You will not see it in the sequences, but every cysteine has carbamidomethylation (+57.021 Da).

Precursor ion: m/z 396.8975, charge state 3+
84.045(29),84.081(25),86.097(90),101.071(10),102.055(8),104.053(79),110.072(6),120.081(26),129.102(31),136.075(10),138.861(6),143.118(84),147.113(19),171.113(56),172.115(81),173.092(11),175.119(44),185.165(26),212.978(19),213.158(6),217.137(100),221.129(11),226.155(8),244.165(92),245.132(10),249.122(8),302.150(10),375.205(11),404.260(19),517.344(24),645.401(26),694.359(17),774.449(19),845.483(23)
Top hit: MIVAEQLTKR (0.99)
Elemental formula: C51H93N15O15S | Calculated mass: 1187.6696 Da | Precursor error: +0.9 ppm | Bond coverage: 7 of 9 | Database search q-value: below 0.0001 | Precursor neutral mass: 1187.671 Da
Labelled peaks:
84.045(29) "E-18 immonium",84.081(25) "K-17 immonium",86.097(90) "L/I immonium",101.071(10) "Q immonium",102.055(8) "E immonium",104.053(79) "M immonium",110.072(6) "?",120.081(26) "?",129.102(31) "?",136.075(10) "?",138.861(6) "?",143.118(84) "internal VA-28",147.113(19) "?",171.113(56) "internal VA",172.115(81) "?",173.092(11) "?",175.119(44) "y1",185.165(26) "internal IV-28",212.978(19) "?",213.158(6) "internal IV",217.137(100) "a2",221.129(11) "?",226.155(8) "?",244.165(92) "?",245.132(10) "b2",249.122(8) "?",302.150(10) "?",375.205(11) "?",404.260(19) "y3",517.344(24) "y4",645.401(26) "y5",694.359(17) "?",774.449(19) "y6",845.483(23) "y7"

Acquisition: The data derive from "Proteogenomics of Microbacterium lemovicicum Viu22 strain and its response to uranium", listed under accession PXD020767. Organism(s): Microbacterium sp. LEw-1055. Shotgun proteomics of the bacterium Microbacterium lemovicicum Viu22 exposed to 10 µM uranyl nitrate versus an untreated control, sampled at 30 min, 4 h and 24 h. Proteins were identified against a database derived from the strain's complete genome. Recorded for this sample: strain: Viu22. Digest: trypsin. The instrument in this experiment was Q Exactive HF.